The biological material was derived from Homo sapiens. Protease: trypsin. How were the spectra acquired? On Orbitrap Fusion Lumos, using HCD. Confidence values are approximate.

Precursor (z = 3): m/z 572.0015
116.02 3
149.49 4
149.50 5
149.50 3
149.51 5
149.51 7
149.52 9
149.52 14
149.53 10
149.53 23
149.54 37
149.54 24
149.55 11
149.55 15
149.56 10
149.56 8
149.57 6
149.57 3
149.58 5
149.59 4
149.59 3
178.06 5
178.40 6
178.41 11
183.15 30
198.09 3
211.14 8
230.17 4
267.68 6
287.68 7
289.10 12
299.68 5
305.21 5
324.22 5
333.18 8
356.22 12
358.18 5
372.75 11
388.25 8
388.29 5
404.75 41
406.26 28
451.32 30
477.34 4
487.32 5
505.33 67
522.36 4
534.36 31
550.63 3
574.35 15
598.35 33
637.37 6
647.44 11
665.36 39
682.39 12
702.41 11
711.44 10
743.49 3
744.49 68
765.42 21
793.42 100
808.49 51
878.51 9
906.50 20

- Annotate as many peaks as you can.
  * 183.15 = internal IP-28
* 211.14 = internal IP
* 267.68 = y2-64^2+
* 289.10 = internal C[Carbamidomethyl]Q
* 299.68 = y2^2+
* 305.21 = tag ion
* 324.22 = y3-64^2+
* 356.22 = y3^2+
* 358.18 = internal PLM[Oxidation]
* 372.75 = y4-64^2+
* 404.75 = y4^2+
* 406.26 = b1
* 451.32 = y1
* 477.34 = a2
* 487.32 = b2-18
* 505.33 = b2
* 534.36 = y2-64
* 598.35 = y2
* 637.37 = a3
* 647.44 = y3-64
* 665.36 = b3
* 711.44 = y3
* 744.49 = y4-64
* 765.42 = a4
* 793.42 = b4
* 808.49 = y4
* 878.51 = a5
* 906.50 = b5

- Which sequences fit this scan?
  [TMTpro]-TVC[Carbamidomethyl]QIPLM[Oxidation]K[TMTpro] (0.99)

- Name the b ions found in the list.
  b1, b2, b3, b4 and b5.

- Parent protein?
  E3 ubiquitin-protein ligase TRIM4 (TRIM4, Q9C037), residues 291 to 299.